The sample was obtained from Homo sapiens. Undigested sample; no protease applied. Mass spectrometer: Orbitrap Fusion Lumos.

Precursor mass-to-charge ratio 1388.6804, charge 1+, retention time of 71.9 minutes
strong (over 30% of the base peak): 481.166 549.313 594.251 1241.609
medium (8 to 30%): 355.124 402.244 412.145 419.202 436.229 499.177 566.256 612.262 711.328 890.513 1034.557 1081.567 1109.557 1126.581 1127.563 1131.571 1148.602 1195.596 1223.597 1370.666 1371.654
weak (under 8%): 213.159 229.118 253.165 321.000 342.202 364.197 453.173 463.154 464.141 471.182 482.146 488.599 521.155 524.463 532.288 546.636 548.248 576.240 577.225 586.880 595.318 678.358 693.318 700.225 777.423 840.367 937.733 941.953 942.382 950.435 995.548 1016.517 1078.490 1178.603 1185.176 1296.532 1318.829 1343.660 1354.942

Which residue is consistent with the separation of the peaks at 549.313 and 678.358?
The gap comes to 129.045. The residue that fits is glutamate (E), residue mass 129.043.

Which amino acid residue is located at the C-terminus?
The residue is phenylalanine (F).

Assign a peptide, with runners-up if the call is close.
(pyro)-QENGSLVEIRNF (prob. 0.99)

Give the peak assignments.
213.159 → int(LV)
229.118 → int(VE)
342.202 → int(LVE)
355.124 → b3
412.145 → b4
436.229 → y3
471.182 → a5
499.177 → b5
549.313 → y4
594.251 → b6-H2O
612.262 → b6
678.358 → y5
693.318 → b7-H2O
711.328 → b7
777.423 → y6
840.367 → b8
890.513 → y7
1034.557 → y9
1081.567 → a10
1109.557 → b10
1131.571 → y10-NH3
1148.602 → y10
1195.596 → a11
1223.597 → b11
1370.666 → precursor-H2O
1371.654 → precursor-NH3

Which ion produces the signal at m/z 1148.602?
What appears at m/z 1148.602 is y10, namely the last 10 residues (NGSLVEIRNF), charge 1+.

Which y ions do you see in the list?
y3, y4, y5, y6, y7, y9 and y10.

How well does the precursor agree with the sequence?
Compared with the calculated m/z (1388.6805), the error amounts to -0.1 ppm.